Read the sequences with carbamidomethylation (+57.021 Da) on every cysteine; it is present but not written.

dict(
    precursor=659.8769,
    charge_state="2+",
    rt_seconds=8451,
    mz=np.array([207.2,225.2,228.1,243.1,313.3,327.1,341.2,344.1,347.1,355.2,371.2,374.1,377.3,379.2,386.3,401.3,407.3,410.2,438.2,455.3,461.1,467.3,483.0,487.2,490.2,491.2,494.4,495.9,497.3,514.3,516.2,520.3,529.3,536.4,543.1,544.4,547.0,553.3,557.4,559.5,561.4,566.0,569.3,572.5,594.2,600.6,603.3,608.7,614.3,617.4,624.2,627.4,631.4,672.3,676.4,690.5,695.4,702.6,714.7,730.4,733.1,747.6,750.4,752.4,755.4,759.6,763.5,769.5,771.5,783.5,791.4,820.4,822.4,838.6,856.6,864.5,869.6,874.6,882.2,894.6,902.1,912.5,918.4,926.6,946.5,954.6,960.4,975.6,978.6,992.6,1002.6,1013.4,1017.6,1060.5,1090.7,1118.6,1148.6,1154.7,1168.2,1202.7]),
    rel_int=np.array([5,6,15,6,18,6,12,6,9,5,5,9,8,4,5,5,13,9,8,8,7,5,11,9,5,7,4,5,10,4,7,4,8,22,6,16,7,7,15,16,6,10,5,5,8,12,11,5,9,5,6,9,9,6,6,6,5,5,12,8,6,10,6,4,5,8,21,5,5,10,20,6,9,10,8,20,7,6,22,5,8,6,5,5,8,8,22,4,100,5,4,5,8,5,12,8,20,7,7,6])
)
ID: VAGINTNIEFLK, very high, 99%
Elemental formula: C60H99N15O18 | Theoretical neutral mass: 1317.7293 Da | Precursor error: +7.6 ppm | Intensity explained: 33% | Order taken from the database: V1-A2, N7-I8, F10-K12
Matched peaks: 228.1: b3, 313.3: a4, 341.2: b4, 407.3: y3, 438.2: b5-17, 455.3: b5, 536.4: y4, 566.0: y10-18(2+), 631.4: y5-18, 763.5: y6, 783.5: b8, 864.5: y7, 912.5: b9, 978.6: y8, 1148.6: y10, 1154.7: b11-18, 1202.7: y11-17

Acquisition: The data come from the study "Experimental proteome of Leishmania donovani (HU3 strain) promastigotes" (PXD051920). This one is from Leishmania donovani. Sample details: strain: HU3; material: promastigote cells; time: mid-logarithmic growth phase; medium: RPMI with 10% fetal bovine serum and hemin. The sample was digested using trypsin. The mass spectrometer used for acquisition was LTQ Orbitrap Velos. Fragment masses are of low resolution, good to about 0.5 m/z.